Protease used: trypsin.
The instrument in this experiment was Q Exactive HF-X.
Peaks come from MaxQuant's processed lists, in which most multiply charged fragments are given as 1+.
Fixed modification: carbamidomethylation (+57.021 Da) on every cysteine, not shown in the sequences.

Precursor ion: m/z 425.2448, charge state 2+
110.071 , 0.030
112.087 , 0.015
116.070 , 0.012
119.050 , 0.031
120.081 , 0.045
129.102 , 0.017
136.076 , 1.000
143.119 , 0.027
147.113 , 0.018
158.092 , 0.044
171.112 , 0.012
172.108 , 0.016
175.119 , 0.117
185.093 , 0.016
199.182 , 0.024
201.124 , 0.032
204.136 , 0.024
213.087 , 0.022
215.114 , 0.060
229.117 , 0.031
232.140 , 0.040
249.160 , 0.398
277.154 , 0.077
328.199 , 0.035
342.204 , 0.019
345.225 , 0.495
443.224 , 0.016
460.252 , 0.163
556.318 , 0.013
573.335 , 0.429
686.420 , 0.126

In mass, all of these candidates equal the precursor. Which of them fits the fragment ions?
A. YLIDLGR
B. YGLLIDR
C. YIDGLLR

A
b and y ions matched to peaks: 7 for A, 2 for B and 4 for C.

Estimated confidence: high, 99%
Peak labels: 112.087 R-NH3 immonium; 136.076 Y immonium; 143.119 int. LG-CO; 158.092 y1-NH3; 171.112 int. LG; 175.119 y1; 201.124 int. ID-CO; 215.114 y2-NH3; 229.117 int. ID; 232.140 y2; 249.160 a2; 277.154 b2; 328.199 y3-NH3; 342.204 int. LID; 345.225 y3; 443.224 y4-NH3; 460.252 y4; 573.335 y5; 686.420 y6